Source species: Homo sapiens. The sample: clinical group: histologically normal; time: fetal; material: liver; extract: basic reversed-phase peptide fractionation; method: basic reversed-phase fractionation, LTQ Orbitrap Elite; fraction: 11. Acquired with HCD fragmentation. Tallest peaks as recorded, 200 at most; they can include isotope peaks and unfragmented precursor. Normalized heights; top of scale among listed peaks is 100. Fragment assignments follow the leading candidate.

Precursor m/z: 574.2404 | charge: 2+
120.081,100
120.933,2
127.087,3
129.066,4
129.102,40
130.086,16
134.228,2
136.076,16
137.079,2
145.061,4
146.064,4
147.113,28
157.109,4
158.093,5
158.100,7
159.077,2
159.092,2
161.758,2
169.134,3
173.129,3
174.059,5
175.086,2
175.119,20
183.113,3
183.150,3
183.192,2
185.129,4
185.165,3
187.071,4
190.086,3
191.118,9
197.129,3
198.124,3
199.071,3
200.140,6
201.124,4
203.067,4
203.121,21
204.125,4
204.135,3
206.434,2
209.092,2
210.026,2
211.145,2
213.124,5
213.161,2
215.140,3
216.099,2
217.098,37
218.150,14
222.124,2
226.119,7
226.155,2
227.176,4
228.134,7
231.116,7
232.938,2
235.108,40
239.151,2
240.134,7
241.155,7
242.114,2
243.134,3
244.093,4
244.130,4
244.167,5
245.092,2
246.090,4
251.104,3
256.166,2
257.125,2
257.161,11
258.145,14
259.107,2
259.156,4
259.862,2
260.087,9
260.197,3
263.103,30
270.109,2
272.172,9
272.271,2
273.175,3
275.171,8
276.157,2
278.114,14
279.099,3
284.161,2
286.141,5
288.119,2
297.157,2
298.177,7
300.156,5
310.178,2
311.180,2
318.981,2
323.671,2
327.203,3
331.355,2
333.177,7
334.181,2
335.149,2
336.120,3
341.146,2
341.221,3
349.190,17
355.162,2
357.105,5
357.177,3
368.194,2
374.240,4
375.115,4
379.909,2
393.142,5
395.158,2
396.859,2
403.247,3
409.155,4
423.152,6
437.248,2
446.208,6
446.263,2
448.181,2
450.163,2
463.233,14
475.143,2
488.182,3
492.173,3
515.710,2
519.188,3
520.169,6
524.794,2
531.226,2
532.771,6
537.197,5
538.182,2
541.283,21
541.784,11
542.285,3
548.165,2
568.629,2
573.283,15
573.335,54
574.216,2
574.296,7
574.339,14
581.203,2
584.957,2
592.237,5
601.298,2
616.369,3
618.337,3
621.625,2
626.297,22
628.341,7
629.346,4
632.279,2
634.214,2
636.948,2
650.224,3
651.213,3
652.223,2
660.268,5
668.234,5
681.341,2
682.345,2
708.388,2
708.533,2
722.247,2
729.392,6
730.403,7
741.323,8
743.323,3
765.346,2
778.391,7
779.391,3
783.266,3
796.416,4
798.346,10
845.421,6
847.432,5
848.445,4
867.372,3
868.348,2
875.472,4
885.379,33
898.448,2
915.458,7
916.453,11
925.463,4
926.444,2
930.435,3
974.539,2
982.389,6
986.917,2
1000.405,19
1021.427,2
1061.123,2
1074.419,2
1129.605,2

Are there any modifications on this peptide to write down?
No reportable modification.

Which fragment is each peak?
y1 +K	147.113
y2 +A	218.150
y3 +M	349.190
y4 +N	463.233
y5 +Y	626.297
y6 +D	741.323
y7 +G	798.346
y8 +S	885.379
y9 +D	1000.405
b2 +FD	263.103
y1-H2O	129.102
y1-NH3	130.086
y2-H2O	200.140
y2-NH3	201.124
y4-NH3	446.208
y8-H2O	867.372
y8-NH3	868.348
y9-H2O	982.389
b2-H2O	245.092
a2	235.108
SG internal	145.061
DS internal	203.067
NM internal	246.090
DY-CO internal	251.104
DSG internal	260.087
YN internal	278.114
DY internal	279.099
GDY internal	336.120
DSGD internal	375.115
DYN internal	393.142
YNM internal	409.155
SGDY internal	423.152
GDYN internal	450.163
imm F	120.081
imm Y	136.076
imm Y M+1	137.079

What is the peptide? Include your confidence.
FDSGDYNMAK (near certain)

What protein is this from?
Alpha-endosulfine (ENSA, O43768), residues 65 to 74; the same sequence is also encoded elsewhere (other genes: 1).